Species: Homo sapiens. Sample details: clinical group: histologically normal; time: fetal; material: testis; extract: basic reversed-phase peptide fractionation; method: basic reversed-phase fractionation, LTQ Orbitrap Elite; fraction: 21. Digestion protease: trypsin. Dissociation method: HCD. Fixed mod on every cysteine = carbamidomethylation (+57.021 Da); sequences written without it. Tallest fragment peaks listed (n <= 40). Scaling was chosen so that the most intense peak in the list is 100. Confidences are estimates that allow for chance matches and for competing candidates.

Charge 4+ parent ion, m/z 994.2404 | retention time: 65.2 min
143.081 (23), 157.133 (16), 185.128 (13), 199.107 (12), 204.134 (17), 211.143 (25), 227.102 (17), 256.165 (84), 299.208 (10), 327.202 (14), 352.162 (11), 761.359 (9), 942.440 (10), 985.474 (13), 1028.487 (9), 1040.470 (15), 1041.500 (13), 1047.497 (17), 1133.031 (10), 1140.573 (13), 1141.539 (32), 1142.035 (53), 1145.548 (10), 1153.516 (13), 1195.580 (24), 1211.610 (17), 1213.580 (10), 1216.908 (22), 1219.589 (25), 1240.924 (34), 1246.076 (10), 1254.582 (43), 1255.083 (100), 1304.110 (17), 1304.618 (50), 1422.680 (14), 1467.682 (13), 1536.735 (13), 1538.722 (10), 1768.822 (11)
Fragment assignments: y2 +GK = 204.13 | y8 = 1047.50 | y12 = 1538.72 | y14 +TE = 1768.82 | y17(2+) +SSL = 1028.49 | y19(2+) +PE = 1141.54 | y19(3+) = 761.36 | y21(2+) +PE = 1254.58 | y22(2+) +V = 1304.11 | b2 +AA = 143.08 | b3 +L = 256.17 | b4 +A = 327.20 | b32(3+) = 1195.58 | y19-NH3(2+) = 1133.03 | y21-NH3(2+) = 1246.08 | a4 = 299.21 | int(AL-CO) = 157.13 | int(AL) = 185.13 | int(PE-CO) = 199.11 | int(PE) = 227.10 | int(DHV) = 352.16 | y19(2+) M+1 = 1142.04 | y21(2+) M+1 = 1255.08 | y22(2+) M+1 = 1304.62
Matches: {"AALAGGTTM[Oxidation]IIDHVVPEPESSLTEAYEKWREWADGK": "probable, 90%"}
Molecular formula: C176H269N45O58S; Theoretical neutral mass: 3972.9204 Da; Precursor error: +3.0 ppm; Intensity explained: 70%; Taxon: Homo sapiens